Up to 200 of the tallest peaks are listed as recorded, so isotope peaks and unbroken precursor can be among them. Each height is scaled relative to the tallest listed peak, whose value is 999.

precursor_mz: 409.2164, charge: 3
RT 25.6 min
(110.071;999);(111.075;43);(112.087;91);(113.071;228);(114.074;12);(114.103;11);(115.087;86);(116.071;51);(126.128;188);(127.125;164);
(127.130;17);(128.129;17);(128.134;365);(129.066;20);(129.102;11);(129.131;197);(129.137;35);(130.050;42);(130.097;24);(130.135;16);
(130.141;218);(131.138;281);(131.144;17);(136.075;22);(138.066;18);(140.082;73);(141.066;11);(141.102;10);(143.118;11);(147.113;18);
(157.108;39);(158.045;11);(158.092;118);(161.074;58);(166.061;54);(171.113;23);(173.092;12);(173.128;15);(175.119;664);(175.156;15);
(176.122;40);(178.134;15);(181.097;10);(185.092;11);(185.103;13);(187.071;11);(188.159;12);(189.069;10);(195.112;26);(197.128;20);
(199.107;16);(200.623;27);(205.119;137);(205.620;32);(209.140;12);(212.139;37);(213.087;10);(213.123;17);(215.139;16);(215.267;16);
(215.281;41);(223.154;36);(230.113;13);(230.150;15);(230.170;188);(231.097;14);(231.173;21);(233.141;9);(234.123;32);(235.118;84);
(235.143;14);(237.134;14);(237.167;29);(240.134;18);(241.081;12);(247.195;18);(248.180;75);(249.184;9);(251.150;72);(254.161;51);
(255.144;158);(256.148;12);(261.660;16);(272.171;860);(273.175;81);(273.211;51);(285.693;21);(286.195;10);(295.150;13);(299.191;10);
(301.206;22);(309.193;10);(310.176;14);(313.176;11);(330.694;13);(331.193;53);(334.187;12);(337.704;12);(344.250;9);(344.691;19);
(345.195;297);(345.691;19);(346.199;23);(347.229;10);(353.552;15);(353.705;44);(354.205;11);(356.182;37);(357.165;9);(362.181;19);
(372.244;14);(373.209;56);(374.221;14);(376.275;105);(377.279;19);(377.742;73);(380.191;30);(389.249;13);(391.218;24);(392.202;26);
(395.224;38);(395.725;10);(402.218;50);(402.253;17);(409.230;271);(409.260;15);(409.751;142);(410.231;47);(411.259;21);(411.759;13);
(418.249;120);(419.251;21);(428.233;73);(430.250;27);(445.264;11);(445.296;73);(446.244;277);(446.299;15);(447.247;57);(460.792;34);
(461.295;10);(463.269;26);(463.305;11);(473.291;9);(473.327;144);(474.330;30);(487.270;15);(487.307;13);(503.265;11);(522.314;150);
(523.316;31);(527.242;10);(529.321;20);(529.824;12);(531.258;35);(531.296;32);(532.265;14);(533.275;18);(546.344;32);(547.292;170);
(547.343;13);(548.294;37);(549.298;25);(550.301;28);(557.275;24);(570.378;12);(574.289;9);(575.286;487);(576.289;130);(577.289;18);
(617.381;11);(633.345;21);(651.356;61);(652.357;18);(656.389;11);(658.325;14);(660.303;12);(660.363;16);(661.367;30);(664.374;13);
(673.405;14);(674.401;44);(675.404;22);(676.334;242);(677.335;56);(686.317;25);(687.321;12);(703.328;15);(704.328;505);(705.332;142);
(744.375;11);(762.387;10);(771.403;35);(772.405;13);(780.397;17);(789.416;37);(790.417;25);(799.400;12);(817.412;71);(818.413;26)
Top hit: (+229.16)-DTEELHPR
Confidence: 0.99
Could also be: nothing close
Formula: C49[13C]4H85N14[15N]O18
Monoisotopic mass: 1224.6302 Da
Error: -2.3 ppm
Matched intensity: 70%
Bonds covered: 7 of 7
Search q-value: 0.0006
Measured neutral mass: 1224.627 Da
Interpreted peaks:
* 110.07 = H immonium
* 272.17 = y2
* 175.12 = y1
* 704.33 = b4
* 575.29 = b3
* 128.13 = reporter ion
* 345.20 = b1
* 131.14 = reporter ion
* 446.24 = b2
* 676.33 = a4
* 130.14 = reporter ion
* 129.13 = reporter ion
* 230.17 = whole tag
* 126.13 = reporter ion
* 547.29 = a3
* 127.13 = reporter ion
* 255.14 = y2-NH3
* 522.31 = y4
* 705.33 = b4 isotope
* 205.12 = y3++
* 576.29 = b3 isotope
* 418.25 = a2
* 158.09 = y1-NH3
* 112.09 = R-NH3 immonium
* 235.12 = internal-HP
* 273.18 = y2 isotope
* 428.23 = b2-H2O
* 251.15 = internal-LH
* 817.41 = b5
* 651.36 = y5
* 447.25 = b2 isotope
* 677.34 = a4 isotope
* 254.16 = y2-H2O
* 111.08 = H immonium isotope
* 176.12 = y1 isotope
* 157.11 = y1-H2O
* 789.42 = a5
* 548.29 = a3 isotope
* 223.15 = internal-LH-CO
* 129.14 = reporter ion
* 205.62 = y3++ isotope
* 523.32 = y4 isotope
* 380.19 = internal-ELH
* 392.20 = y3-NH3
* 818.41 = b5 isotope
* 790.42 = a5 isotope
* 686.32 = b4-H2O
* 549.30 = a3 2nd isotope
* 557.28 = b3-H2O
* 391.22 = y3-H2O
* 346.20 = b1 isotope
* 633.35 = y5-H2O
* 231.17 = whole tag isotope
* 419.25 = a2 isotope
* 362.18 = internal-ELH-H2O
* 577.29 = b3 2nd isotope
* 652.36 = y5 isotope
* 780.40 = y6
* 128.13 = reporter ion
* 131.14 = reporter ion
* 127.13 = reporter ion
* 261.66 = y4++
* 130.14 = reporter ion
* 231.10 = internal-TE
* 256.15 = y2-NH3 isotope
* 799.40 = b5-H2O
* 687.32 = b4-H2O isotope
* 762.39 = y6-H2O
* 213.09 = internal-TE-H2O

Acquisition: enzyme=trypsin.